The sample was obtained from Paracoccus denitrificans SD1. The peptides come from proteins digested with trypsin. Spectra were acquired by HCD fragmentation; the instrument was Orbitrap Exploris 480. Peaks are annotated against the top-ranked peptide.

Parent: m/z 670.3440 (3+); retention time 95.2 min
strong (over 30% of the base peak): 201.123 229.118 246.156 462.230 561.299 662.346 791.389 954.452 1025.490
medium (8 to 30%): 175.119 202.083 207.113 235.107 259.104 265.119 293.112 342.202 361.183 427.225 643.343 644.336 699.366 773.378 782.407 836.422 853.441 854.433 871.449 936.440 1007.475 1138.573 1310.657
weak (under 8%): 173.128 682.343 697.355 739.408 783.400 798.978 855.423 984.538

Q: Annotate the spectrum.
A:
y1 +R: 175.119
y2 +A: 246.156
y3 +D: 361.183
y4 +T: 462.230
y5 +V: 561.299
y6 +T: 662.346
y7 +E: 791.389
y8 +Y: 954.452
y9 +A: 1025.490
y10 +I: 1138.573
y12 +TA: 1310.657
b2 +DL: 229.118
b3 +L: 342.202
b7: 699.366
b9 +TA: 871.449
b10 +I: 984.538
y6-H2O: 644.336
y7-H2O: 773.378
y8-H2O: 936.440
y9-H2O: 1007.475
b7-NH3: 682.343
b8-H2O: 782.407
b9-H2O: 853.441
a2: 201.123
int NS: 202.083
int AY-CO: 207.113
int AY: 235.107
int NSG: 259.104
int YE-CO: 265.119
int YE: 293.112

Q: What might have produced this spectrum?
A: DLLNSGVTAIAYETVTDAR (prob. 0.99)

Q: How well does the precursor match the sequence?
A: A theoretical m/z of 670.3444 puts the error at -0.6 ppm.